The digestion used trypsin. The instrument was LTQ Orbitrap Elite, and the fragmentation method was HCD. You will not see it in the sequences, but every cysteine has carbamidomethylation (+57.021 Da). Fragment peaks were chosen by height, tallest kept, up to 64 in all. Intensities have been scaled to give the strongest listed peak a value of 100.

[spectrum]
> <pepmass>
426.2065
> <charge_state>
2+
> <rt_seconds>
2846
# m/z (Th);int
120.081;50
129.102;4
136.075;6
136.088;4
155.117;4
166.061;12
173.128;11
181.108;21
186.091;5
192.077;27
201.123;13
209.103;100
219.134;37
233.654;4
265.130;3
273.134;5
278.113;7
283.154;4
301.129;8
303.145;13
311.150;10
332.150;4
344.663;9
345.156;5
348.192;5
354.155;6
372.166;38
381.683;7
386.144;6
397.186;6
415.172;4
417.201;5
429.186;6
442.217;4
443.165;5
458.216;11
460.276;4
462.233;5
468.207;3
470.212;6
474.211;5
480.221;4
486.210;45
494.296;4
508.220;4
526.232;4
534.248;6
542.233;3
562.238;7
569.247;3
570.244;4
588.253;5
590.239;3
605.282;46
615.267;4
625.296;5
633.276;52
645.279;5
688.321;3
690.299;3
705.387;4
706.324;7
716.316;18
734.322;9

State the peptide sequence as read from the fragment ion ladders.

The precursor's neutral mass is 850.398 Da, given m/z 426.2065 and charge 2+.

b series, read from the N-terminus, starting from a proton (1.007):
b2 209.103: +208.096 = a gap consistent with A + H
b3 372.166: +163.063 = Y
b4 429.186: +57.020 = G
b5 486.210: +57.024 = G
b6 633.276: +147.066 = F
b7 734.322: +101.046 = T
Step from the final b ion to the whole peptide (MH+ - H2O): 99.07 = V

Sequence with mass gaps: <gap 208.096>YGGFTV.

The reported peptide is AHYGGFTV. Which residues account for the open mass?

208.096 = AH (calculated 208.096)
Whole peptide: calculated 850.397 Da, measured 850.398.

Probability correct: 0.99
Matched peaks: 219.134 [y2] | 209.103 [b2] | 372.166 [b3] | 429.186 [b4] | 486.210 [b5] | 633.276 [b6] | 734.322 [b7] | 201.123 [y2-H2O] | 348.192 [y3-H2O] | 462.233 [y5-H2O] | 625.296 [y6-H2O] | 381.683 [y7-H2O^2+] | 354.155 [b3-H2O] | 615.267 [b6-H2O] | 716.316 [b7-H2O] | 181.108 [a2] | 458.216 [a5] | 605.282 [a6] | 706.324 [a7] | 417.201 [parent-H2O^2+] | 273.134 [int(HY-CO)] | 278.113 [int(YGG)] | 301.129 [int(HY)] | 415.172 [int(HYGG)] | 120.081 [F immonium] | 136.075 [Y immonium]